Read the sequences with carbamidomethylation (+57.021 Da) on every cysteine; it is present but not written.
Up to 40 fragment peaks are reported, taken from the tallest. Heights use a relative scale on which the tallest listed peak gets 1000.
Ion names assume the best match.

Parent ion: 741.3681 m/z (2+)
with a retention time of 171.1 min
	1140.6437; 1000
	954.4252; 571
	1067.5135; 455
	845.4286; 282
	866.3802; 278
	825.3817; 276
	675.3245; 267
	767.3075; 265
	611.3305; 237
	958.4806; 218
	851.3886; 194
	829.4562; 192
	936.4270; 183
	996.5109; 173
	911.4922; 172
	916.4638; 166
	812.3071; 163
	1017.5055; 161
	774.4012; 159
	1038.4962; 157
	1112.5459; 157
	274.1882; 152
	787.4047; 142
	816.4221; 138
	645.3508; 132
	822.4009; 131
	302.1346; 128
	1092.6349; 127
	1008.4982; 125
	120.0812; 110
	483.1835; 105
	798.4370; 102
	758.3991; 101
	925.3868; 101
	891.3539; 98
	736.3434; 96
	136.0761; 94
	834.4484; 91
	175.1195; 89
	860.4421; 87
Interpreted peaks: 954.4252 y8; 1067.5135 y9; 825.3817 y7; 936.4270 y8-H2O; 302.1346 b3; 120.0812 imm F
Interpretation: VSDLIEDEFGVMK, probable
Chemical formula: C65H104N14O23S | Share of listed intensity explained: 22% | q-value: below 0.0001 | Protein match: Rhoptry protein ROP17 (TGRH88_071480, A0A7J6K2B1) | Protein positions: 327-339 | Organism: Toxoplasma gondii | Observed mass: 1480.722 Da | Stretches of unproven order: V1-D3, D7-K13

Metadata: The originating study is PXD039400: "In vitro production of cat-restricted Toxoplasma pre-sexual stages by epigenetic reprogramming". Species listed for the study: Homo sapiens and Toxoplasma gondii RH. The sample: strain: RH AP2XII-1 mAID / AP2XI-2 mAID; material: infected human foreskin fibroblast cells; genotype: AP2XII-1 and AP2XI-2 conditional double knockdown (auxin-inducible degron); treatment: indole-3-acetic acid (AP2 depletion); time: 48 h; medium: DMEM with 10% fetal bovine serum. Peptides were produced with trypsin as the protease. MS used: Q Exactive HF.